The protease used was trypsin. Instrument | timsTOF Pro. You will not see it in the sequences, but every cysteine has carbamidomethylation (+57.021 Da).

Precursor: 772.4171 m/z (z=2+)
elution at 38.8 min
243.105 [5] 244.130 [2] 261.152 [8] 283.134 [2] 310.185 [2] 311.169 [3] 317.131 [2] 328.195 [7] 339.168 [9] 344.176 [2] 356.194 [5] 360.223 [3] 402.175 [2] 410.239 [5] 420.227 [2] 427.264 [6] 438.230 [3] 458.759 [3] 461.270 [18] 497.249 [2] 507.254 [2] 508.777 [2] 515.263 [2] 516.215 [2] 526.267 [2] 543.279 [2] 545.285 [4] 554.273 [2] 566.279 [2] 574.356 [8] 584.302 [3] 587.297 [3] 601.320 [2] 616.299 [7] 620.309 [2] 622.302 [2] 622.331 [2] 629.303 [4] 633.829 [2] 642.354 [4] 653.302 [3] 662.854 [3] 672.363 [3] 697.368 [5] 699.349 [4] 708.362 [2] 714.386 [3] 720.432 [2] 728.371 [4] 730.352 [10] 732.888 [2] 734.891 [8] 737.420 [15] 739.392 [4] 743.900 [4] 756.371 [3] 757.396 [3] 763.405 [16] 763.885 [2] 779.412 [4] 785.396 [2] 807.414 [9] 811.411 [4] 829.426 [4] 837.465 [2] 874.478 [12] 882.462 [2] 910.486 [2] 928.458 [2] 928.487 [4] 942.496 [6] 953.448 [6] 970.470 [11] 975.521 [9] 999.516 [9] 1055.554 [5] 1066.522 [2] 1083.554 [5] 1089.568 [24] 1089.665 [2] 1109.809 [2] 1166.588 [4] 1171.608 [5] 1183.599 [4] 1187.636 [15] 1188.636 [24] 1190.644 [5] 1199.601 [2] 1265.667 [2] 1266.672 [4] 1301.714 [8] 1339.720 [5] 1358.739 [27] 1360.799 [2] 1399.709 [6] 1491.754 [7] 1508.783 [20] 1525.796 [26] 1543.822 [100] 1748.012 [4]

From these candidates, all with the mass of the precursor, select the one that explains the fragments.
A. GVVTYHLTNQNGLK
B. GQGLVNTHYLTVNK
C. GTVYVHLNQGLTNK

It's B: GQGLVNTHYLTVNK. A count of matched b and y ions gives 3 for A, 19 for B and 3 for C.

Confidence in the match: near certain
Peaks accounted for: 243.105 -> b3 | 244.130 -> y2-17 | 261.152 -> y2 | 328.195 -> a4 | 339.168 -> b4-17 | 356.194 -> b4 | 360.223 -> y3 | 402.175 -> THY internal | 438.230 -> b5-17 | 461.270 -> y4 | 515.263 -> THYL internal | 516.215 -> NTHY internal | 545.285 -> y9^2+ | 574.356 -> y5 | 584.302 -> b11-17^2+ | 633.829 -> b12-17^2+ | 642.354 -> y11-18^2+ | 699.349 -> b13^2+ | 734.891 -> y13-18^2+ | 737.420 -> y6 | 743.900 -> y13^2+ | 763.405 -> precursor-18^2+ | 779.412 -> a8 | 807.414 -> b8 | 874.478 -> y7 | 953.448 -> b9-17 | 970.470 -> b9 | 975.521 -> y8 | 1055.554 -> a10 | 1066.522 -> b10-17 | 1083.554 -> b10 | 1089.568 -> y9 | 1166.588 -> b11-18 | 1171.608 -> y10-17 | 1188.636 -> y10 | 1265.667 -> b12-18 | 1266.672 -> b12-18 13C | 1301.714 -> y11 | 1358.739 -> y12 | 1543.822 -> precursor